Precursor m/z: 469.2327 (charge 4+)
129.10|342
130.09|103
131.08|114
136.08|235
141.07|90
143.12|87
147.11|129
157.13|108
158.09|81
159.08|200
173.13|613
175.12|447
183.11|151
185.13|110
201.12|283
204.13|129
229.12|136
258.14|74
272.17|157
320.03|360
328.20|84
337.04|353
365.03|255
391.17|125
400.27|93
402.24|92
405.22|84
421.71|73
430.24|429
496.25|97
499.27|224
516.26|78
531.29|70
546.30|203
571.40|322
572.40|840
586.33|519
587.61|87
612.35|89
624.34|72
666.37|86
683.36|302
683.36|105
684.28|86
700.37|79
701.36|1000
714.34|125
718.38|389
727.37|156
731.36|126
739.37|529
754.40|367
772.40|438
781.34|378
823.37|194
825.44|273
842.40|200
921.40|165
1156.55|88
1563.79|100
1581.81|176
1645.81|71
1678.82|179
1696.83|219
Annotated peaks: 175.12 y_1+; 272.17 y_2+; 400.27 y_3+; 586.33 y_5+; 701.36 y_6+; 772.40 y_7+; 1645.81 y_14+; 587.61 y_15+++; 229.12 b_2+; 158.09 y_1-NH3+; 1581.81 y_14-CH4SO+; 1696.83 y_15-CH4SO+; 405.22 b_7-H2O++; 201.12 a_2+
Matches:
1. LDALREEQM(ox)AN(deam)GEKPR, almost certain, 98%
Molecular formula: C76H128N24O29S | Monoisotopic mass: 1872.9000 Da | Precursor mass error: +0.9 ppm | Intensity explained: 27% | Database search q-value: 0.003 | Residues whose order the peaks leave open: A3-M9, G12-E13

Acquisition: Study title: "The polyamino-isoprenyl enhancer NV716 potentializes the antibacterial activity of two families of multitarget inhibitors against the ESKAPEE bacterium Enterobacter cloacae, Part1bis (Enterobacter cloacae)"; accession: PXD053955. Species of origin: Enterobacter cloacae. The sample: strain: ATCC 23355; material: cell lysate; extract: streptavidin enrichment of click-labelled proteins. Digestion: trypsin. Data acquired on Q Exactive Plus. The peak lists were processed by MaxQuant, which moves fragments of known charge to their 1+ m/z.